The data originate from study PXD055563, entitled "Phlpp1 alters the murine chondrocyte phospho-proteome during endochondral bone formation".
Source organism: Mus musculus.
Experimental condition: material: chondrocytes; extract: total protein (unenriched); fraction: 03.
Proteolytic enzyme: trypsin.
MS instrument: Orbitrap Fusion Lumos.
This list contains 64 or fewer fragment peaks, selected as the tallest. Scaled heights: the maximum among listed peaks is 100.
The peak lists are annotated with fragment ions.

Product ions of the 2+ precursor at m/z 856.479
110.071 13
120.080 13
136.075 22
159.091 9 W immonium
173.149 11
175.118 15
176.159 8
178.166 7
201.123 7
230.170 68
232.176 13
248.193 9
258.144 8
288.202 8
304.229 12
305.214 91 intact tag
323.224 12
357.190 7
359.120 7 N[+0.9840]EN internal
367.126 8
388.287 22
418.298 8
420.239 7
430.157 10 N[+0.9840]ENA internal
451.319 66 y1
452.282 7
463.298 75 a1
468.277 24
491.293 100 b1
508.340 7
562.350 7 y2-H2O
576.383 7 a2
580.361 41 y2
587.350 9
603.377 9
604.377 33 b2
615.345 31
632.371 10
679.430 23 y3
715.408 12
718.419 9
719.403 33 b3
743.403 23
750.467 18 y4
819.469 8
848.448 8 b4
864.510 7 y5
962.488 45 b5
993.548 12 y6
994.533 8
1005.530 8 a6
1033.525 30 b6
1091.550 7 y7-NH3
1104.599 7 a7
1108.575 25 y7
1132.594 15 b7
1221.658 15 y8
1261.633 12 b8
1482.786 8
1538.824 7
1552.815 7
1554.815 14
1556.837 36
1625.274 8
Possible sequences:
#1 [+304.2071]-WLN[+0.9840]ENAVEK[+304.2071] [95%]
Modified residues: a TMTpro tag on the N-terminus, deamidation on N3 and a TMTpro tag on K9; Monoisotopic mass: 1710.9438 Da; Explained intensity: 58%; Bond coverage: 8 of 8; Precursor neutral mass: 1710.943 Da